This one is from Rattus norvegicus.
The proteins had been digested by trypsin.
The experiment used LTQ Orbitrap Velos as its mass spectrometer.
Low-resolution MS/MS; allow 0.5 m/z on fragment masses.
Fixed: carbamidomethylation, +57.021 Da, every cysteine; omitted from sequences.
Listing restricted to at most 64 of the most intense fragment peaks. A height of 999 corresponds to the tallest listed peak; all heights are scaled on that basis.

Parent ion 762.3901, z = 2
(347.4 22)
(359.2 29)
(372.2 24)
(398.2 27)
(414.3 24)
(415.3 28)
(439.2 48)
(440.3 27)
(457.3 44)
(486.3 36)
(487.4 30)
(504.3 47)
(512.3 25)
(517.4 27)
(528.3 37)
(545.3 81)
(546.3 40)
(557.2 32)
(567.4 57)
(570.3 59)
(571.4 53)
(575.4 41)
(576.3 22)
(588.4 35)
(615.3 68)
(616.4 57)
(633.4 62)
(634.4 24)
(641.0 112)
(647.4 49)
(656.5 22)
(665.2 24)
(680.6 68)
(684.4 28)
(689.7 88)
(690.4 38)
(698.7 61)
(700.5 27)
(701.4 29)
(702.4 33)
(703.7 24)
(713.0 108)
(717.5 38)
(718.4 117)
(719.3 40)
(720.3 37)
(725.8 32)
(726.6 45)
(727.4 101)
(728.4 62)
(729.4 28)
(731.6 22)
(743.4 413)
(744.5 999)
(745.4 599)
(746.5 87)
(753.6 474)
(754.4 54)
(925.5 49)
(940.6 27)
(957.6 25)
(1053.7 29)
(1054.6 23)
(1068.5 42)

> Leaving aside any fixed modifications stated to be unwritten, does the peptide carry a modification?
No modification to report.

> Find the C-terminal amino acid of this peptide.
K (lysine).

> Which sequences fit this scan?
QDVQKTQEKYEK
Certainty: near certain

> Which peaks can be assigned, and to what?
| m/z | ion |
|---|---|
| 439.2 | y3 |
| 567.4 | y4 |
| 641.0 | y10++ |
| 689.7 | y11-H2O++ or b11++ |
| 700.5 | b6 |
| 753.6 | precursor-H2O++ |
| 925.5 | y7 |
| 940.6 | b8-NH3 |
| 957.6 | b8 |
| 1053.7 | y8 |
| 1054.6 | y8 13C |

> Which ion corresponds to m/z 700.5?
m/z: 700.5 | Ion: b6 | Description: the first 6 residues (QDVQKT), charge 1+

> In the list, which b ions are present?
b6 and b8.

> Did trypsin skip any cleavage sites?
2, after K5 and K9.

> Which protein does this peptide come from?
Protein kinase C and casein kinase substrate in neurons protein 1 (Pacsin1, Q9Z0W5), residues 197 to 208.